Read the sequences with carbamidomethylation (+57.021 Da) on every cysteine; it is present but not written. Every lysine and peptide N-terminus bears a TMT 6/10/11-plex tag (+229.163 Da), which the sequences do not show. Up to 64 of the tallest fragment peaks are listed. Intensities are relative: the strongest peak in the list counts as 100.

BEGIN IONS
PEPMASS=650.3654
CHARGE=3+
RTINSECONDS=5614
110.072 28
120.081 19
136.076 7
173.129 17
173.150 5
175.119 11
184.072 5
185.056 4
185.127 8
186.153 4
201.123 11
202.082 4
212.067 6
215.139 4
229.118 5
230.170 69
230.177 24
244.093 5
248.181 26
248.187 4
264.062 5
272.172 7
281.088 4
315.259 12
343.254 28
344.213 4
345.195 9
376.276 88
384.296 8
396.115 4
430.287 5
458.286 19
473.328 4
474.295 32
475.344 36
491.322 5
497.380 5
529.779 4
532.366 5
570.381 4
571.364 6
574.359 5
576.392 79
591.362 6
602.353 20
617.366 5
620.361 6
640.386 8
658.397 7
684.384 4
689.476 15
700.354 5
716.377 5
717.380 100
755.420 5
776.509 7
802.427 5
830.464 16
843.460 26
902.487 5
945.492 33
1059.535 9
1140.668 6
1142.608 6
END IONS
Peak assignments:
376.276  y1 +K
475.344  y2 +V
576.392  y3 +T
689.476  y4 +I
776.509  y5 +S
343.254  b1 +L
474.295  b2 +M
602.353  b3 +Q
717.380  b4 +D
830.464  b5 +L
945.492  b6 +D
1059.535  b7 +N
700.354  b4-NH3
315.259  a1
574.359  a3
173.129  SI-CO internal
184.072  NS-H2O internal
201.123  SI internal
202.082  NS internal
215.139  IT internal
229.118  DL internal
244.093  QD internal
230.170  intact tag
Best match: LMQDLDNNSITVK (confidence 0.99)
Chemical formula: C78[13C]8H147N19[15N]2O27S
Monoisotopic mass: 1948.0705 Da
Mass error: +2.0 ppm
Matched intensity: 64%
Source protein: Pericentriolar material 1 protein (PCM1, Q15154)
Residues whose order the peaks leave open: none

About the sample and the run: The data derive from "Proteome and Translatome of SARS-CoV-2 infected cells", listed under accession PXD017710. The origin of the sample is Homo sapiens. The sample: run type: fraction series; material: cells; fraction: 5. Enzymatic digestion was performed using trypsin. Spectra were acquired by HCD fragmentation; the instrument was Q Exactive HF.